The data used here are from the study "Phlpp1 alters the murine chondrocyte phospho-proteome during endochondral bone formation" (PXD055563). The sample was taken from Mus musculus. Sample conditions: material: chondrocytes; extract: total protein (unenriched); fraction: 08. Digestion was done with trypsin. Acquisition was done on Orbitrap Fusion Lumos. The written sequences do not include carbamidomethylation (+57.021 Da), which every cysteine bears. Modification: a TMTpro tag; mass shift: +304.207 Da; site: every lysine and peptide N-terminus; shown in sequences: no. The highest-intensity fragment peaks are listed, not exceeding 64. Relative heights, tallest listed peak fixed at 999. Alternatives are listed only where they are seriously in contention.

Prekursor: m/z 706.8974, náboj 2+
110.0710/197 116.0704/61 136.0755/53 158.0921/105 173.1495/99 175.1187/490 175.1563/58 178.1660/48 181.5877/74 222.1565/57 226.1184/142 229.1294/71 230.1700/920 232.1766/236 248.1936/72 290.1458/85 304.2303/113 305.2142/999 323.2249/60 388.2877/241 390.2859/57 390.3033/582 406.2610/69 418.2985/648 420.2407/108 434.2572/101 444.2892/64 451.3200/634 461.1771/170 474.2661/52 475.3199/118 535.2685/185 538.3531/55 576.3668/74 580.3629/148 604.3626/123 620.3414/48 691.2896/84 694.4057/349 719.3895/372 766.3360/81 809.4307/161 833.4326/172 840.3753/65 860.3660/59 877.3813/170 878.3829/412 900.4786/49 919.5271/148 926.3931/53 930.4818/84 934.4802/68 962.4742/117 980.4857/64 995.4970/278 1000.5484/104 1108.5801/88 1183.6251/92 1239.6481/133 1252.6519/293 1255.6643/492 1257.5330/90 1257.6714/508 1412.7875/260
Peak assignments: 451.3200 y1 +K; 580.3629 y2 +E; 694.4057 y3 +N; 809.4307 y4 +D; 995.4970 y6 +GE; 418.2985 b1 +I; 475.3199 b2 +G; 604.3626 b3 +E; 719.3895 b4 +D; 833.4326 b5 +N; 962.4742 b6 +E; 390.3033 a1; 576.3668 a3; 934.4802 a6; 1412.7875 precursor; 305.2142 tag ion
Peptide: IGEDNEK
Probability: 99%
Alternatives: n/a
Modifications: only the fixed ones; Formula: C48[13C]14H103N11[15N]4O21; Error: -0.1 ppm; Protein match: Phosphatidylcholine:ceramide cholinephosphotransferase 2 (Sgms2, Q9D4B1); Precursor neutral mass: 1411.780 Da; Stretches of unproven order: none